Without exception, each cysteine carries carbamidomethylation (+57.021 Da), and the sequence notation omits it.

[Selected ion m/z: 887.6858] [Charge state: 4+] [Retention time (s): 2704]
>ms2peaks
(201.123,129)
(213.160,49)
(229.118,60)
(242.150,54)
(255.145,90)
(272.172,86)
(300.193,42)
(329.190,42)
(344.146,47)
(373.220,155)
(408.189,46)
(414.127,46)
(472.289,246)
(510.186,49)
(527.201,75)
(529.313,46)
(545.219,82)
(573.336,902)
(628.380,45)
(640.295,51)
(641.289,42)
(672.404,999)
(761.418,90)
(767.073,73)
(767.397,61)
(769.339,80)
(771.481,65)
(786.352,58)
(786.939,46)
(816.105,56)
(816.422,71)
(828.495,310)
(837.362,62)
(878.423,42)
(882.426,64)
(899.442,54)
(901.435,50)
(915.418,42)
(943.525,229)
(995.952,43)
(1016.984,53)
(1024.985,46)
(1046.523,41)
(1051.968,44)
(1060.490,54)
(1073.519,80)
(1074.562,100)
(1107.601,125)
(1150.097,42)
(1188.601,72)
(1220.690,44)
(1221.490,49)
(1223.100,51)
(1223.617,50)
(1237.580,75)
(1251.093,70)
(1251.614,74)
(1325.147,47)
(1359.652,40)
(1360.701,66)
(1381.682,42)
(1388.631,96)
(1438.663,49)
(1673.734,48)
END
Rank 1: LDDNSIQLFGPGIQPHHCDLTNMDGVVTVTPR isolated at M+1
Probability: 0.55
Runners-up: LDDNSIQLFGPGIQ[Deamidated]PHHCDLTNMDGVVTVTPR 0.35
Source protein: Afadin (AFDN, P55196); Location: 433-464; Protein's organism: Homo sapiens
Fragment annotation, taking the likeliest candidate: a(2) = 201.123; b(2) = 229.118; internal IQ = 242.150; y(2)-NH3 = 255.145; y(2) = 272.172; internal VVT = 300.193; b(3) = 344.146; y(3) = 373.220; y(4) = 472.289; b(5) = 545.219; y(5) = 573.336; b(6)-H2O = 640.295; y(6) = 672.404; b(7)-NH3 = 769.339; y(7) = 771.481; b(7) = 786.352; y(8) = 828.495; b(8)-NH3 = 882.426; b(8) = 899.442; y(9) = 943.525; y(18)(2+) = 1024.985; b(9) = 1046.523; y(10) = 1074.562; y(11) = 1188.601; y(23)(2+) = 1251.093; b(25)(2+) = 1388.631

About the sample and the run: Sample source (organism): Homo sapiens. Experimental condition: run type: fraction series; material: cell lysate tryptic digest; method: 2D SCX-RP UHPLC-MS/MS, short gradients; fraction: SCX 50 mM salt step. Peptides were generated by digestion with trypsin. Acquired with HCD fragmentation.